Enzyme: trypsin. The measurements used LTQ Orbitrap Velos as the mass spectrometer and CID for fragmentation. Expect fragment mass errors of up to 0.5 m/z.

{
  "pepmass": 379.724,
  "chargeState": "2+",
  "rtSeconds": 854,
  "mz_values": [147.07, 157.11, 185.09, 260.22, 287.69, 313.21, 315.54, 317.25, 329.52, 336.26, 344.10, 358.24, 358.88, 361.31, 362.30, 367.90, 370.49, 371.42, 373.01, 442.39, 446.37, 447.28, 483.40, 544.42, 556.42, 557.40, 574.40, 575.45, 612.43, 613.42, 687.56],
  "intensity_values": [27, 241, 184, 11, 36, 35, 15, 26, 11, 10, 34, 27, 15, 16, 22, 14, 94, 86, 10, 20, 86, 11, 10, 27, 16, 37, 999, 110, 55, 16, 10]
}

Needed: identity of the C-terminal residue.
That is lysine (K).

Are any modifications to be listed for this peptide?
Nope.

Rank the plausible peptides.
AIQEGIK (confident, 98%)

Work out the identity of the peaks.
574.40 -> y5 | 157.11 -> a2 | 185.09 -> b2 | 575.45 -> y5 M+1 | 370.49 -> precursor-H2O^2 | 446.37 -> y4 | 612.43 -> b6 | 557.40 -> y5-NH3 | 287.69 -> y5^2 | 313.21 -> b3 | 344.10 -> y6^2 | 147.07 -> y1 | 317.25 -> y3 | 613.42 -> b6 M+1 | 447.28 -> y4 M+1

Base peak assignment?
m/z 574.40 is y5: the last 5 residues (QEGIK), charge 1+.

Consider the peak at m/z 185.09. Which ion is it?
m/z 185.09: b2, the first 2 residues (AI), charge 1+.

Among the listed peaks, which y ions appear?
y1, y3, y4, y5 and y6.

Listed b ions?
b2, b3 and b6.